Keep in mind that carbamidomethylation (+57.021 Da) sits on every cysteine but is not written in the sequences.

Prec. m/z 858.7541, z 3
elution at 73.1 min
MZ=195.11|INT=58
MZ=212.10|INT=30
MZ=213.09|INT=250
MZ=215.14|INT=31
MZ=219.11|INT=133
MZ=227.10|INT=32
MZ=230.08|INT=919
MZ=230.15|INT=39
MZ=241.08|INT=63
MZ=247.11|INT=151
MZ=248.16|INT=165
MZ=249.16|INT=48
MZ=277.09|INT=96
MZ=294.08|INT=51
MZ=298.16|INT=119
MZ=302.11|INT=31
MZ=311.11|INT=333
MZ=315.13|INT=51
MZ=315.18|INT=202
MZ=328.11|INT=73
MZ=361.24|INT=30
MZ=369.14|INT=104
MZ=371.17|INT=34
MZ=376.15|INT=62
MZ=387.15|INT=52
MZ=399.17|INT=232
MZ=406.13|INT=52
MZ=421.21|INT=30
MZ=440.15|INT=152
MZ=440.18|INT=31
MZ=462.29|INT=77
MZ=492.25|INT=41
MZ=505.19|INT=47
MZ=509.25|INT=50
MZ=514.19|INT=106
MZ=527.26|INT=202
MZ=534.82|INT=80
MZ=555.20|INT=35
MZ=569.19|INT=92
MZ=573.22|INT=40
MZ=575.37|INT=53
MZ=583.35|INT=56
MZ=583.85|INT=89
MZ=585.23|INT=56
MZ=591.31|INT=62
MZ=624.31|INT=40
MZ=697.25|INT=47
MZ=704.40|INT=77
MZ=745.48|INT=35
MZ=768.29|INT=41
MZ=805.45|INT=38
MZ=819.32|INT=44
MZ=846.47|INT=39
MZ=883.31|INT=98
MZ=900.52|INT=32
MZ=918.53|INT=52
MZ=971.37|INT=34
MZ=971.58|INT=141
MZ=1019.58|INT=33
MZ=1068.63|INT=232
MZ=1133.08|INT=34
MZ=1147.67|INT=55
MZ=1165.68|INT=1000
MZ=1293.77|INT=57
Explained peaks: 248.16 = y2 +TK, 361.24 = y3 +L, 462.29 = y4 +T, 575.37 = y5 +I, 745.48 = y7 +AV, 971.58 = y9 +PE, 1068.63 = y10 +P, 534.82 = y10++, 1165.68 = y11 +P, 583.35 = y11++, 1293.77 = y12 +K, 846.47 = y15++ +PN(+0.98)W, 311.11 = b2 +YM(+15.99), 440.15 = b3 +E, 569.19 = b4 +E, 697.25 = b5 +Q, 768.29 = b6 +A, 883.31 = b7 +D, 230.15 = y2-H2O, 1147.67 = y11-H2O, 247.11 = b2-CH4SO, 376.15 = b3-CH4SO, 505.19 = b4-CH4SO, 819.32 = b7-CH4SO, 195.11 = int. PP, 213.09 = int. DP, 215.14 = int. IT, 227.10 = int. PE, 277.09 = int. M(+15.99)E, 302.11 = int. N(+0.98)W, 315.13 = int. QAD, 315.18 = int. WK, 328.11 = int. DPN(+0.98), 369.14 = int. EEQ-H2O, 387.15 = int. EEQ, 399.17 = int. PN(+0.98)W, 406.13 = int. M(+15.99)EE, 421.21 = int. PPPE, 492.25 = int. PPPEA, 514.19 = int. DPN(+0.98)W, 527.26 = int. PN(+0.98)WK, 591.31 = int. PPPEAV, 624.31 = int. PN(+0.98)WKP
Leading candidate: YM(+15.99)EEQADPN(+0.98)WKPPPEAVITLTK
How sure: 90%
Theoretical neutral mass: 2573.2360 Da
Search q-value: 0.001
Measured neutral mass: 2573.240 Da

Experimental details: Digestion was done with trypsin. The instrument was Q Exactive.